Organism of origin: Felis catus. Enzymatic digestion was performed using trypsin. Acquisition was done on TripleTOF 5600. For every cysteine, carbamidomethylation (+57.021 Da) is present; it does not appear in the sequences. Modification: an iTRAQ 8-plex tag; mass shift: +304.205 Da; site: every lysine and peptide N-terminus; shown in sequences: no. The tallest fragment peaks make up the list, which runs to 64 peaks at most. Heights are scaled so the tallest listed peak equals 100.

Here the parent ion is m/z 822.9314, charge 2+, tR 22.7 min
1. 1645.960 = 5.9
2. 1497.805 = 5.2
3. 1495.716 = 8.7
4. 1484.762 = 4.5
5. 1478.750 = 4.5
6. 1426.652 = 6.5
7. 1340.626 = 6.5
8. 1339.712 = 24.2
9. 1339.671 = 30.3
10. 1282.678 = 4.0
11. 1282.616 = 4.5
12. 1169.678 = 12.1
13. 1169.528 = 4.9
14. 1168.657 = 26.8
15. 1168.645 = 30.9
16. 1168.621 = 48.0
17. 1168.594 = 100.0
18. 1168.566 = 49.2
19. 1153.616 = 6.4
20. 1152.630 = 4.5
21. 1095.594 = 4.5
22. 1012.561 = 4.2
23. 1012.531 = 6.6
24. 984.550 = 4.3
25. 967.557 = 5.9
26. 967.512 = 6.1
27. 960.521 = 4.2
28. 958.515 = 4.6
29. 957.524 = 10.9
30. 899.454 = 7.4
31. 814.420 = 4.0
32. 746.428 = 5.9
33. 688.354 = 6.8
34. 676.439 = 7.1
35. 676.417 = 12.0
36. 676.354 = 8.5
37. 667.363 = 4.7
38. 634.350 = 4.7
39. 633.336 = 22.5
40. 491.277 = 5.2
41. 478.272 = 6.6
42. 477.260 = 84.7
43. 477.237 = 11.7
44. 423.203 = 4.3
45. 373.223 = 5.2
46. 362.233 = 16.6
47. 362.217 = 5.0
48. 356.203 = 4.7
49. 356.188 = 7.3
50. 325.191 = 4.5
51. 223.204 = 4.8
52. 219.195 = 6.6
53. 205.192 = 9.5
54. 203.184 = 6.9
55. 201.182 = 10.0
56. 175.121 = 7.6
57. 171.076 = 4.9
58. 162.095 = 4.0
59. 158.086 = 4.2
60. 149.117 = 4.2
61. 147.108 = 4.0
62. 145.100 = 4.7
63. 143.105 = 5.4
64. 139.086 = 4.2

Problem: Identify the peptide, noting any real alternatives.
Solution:
1. GDPNPNIPYPTR: 99%

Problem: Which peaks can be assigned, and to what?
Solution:
ion	m/z
y(1)	175.121
y(3)	373.223
y(5)	633.336
y(6)	746.428
y(8)	957.524
y(10)	1168.621
b(1)	362.233
b(2)	477.260
b(4)	688.354
b(6)	899.454
b(7)	1012.531
y(3)-NH3	356.188
a(7)	984.550
parent-NH3^2	814.420
int. PNPN	423.203

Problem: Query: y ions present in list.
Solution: y1, y3, y5, y6, y8 and y10.